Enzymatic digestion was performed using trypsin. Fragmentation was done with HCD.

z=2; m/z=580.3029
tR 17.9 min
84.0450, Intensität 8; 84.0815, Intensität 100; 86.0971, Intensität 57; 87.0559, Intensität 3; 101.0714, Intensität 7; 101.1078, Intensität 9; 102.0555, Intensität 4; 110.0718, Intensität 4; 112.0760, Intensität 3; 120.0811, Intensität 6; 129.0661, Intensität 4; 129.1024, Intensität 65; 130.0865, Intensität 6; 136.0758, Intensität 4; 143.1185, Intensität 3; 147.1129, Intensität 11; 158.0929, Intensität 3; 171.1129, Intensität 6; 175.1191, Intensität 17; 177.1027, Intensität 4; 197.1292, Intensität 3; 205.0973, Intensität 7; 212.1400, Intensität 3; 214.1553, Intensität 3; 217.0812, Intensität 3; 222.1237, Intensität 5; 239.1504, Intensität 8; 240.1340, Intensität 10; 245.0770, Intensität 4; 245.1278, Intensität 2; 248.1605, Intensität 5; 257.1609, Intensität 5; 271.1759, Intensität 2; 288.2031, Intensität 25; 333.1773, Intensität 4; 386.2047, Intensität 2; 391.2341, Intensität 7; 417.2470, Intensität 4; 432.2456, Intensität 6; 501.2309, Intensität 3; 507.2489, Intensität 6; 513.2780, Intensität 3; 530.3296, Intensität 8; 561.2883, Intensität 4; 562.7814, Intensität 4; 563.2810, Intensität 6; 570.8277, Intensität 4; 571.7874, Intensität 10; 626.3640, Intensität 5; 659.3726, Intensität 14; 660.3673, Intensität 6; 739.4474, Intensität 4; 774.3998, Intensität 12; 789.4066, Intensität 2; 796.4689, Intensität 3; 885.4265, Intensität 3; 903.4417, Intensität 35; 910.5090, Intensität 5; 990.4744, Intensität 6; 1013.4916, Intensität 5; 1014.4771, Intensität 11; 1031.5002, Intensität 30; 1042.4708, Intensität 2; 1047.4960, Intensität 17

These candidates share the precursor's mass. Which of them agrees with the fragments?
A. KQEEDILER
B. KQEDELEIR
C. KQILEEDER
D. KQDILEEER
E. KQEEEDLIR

Answer B: KQEDELEIR.

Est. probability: 0.99
Ions assigned: 84.0450 -> Imm-E-H2O | 84.0815 -> Imm-K-NH3 | 86.0971 -> Imm-L/I | 101.0714 -> Imm-Q | 101.1078 -> a1 | 102.0555 -> Imm-E | 158.0929 -> y1-NH3 | 175.1191 -> y1 | 217.0812 -> internal ED-CO | 239.1504 -> b2-H2O | 240.1340 -> b2-NH3 | 245.0770 -> internal ED | 257.1609 -> b2 | 271.1759 -> y2-NH3 | 288.2031 -> y2 | 386.2047 -> b3 | 417.2470 -> y3 | 501.2309 -> b4 | 507.2489 -> y8-H2O(2+) | 530.3296 -> y4 | 571.7874 -> precursor-NH3(2+) | 659.3726 -> y5 | 774.3998 -> y6 | 885.4265 -> y7-H2O | 903.4417 -> y7 | 1013.4916 -> y8-H2O | 1014.4771 -> y8-NH3 | 1031.5002 -> y8
Likely co-fragmented peptide: IGGGSEVEVGEK (2+), giving 147.1129 -> y1 | 171.1129 -> b2 | 333.1773 -> y3 | 432.2456 -> y4 | 561.2883 -> y5 | 990.4744 -> y10 | 1047.4960 -> y11